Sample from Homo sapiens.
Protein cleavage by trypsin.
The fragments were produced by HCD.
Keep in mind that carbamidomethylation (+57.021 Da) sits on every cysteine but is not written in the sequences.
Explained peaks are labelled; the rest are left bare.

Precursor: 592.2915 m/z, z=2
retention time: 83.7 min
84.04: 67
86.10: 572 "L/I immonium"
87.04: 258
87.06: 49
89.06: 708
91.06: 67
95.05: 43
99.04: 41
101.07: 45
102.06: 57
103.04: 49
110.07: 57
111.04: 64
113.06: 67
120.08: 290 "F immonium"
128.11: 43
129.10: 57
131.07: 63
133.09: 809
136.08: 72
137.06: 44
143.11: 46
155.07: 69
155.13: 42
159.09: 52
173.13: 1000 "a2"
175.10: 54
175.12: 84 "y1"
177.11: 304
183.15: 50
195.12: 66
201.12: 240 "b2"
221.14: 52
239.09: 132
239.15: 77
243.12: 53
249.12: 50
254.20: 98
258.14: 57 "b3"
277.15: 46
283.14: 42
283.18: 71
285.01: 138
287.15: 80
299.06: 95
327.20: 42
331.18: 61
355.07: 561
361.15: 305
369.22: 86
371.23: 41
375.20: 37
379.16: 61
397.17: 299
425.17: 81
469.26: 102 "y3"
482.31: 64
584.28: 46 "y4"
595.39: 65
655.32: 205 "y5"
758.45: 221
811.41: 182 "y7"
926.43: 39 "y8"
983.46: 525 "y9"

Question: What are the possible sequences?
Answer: SIGN[Deamidated]GVADFFR (near certain)

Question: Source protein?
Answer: Intermembrane lipid transfer protein VPS13B (VPS13B, Q7Z7G8), residues 3666 to 3676.